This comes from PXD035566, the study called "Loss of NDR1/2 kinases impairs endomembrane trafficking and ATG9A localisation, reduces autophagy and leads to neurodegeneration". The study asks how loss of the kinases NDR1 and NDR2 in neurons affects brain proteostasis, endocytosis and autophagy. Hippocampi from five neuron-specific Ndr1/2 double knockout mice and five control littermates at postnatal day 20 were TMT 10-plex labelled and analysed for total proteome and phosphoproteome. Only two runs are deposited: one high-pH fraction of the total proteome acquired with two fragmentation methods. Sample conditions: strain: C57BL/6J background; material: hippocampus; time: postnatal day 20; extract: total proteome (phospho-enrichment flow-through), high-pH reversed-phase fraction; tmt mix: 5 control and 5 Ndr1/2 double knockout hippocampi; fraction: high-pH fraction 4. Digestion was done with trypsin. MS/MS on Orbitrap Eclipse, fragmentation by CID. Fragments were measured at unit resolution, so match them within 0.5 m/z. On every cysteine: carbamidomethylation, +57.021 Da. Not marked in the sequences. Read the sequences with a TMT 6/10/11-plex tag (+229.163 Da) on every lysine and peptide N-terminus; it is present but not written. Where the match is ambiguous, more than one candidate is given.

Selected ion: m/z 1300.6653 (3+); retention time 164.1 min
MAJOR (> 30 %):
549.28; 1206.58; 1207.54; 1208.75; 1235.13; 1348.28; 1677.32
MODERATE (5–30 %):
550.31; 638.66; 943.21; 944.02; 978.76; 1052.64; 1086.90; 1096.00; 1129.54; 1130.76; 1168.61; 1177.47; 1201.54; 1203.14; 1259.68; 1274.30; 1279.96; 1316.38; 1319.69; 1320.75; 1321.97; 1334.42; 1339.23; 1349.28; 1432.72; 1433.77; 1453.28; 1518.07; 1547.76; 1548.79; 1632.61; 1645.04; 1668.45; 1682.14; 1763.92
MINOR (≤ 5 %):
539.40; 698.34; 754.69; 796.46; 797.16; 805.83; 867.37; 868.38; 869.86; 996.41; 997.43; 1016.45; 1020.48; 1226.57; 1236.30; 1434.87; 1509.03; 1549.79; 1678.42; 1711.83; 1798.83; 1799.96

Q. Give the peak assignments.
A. 539.40 y2, 549.28 b3, 550.31 b3 13C, 698.34 b11^2, 867.37 y5, 943.21 b15^2, 978.76 b16^2, 996.41 y6, 1016.45 b8, 1129.54 b9, 1177.47 b19^2, 1206.58 y8, 1319.69 y9, 1432.72 y10, 1433.77 y22-H2O^2, 1547.76 y11, 1548.79 y11 13C

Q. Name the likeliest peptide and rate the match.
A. GFDPSSPVLHELTFQAM[+15.9949]SYDLLPIENDVYK - very strong, 99%

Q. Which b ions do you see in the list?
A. b3, b8, b9, b11, b15, b16 and b19.

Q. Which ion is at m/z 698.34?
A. The peak at m/z 698.34 is b11^2: the first 11 residues (GFDPSSPVLHE), charge 2+.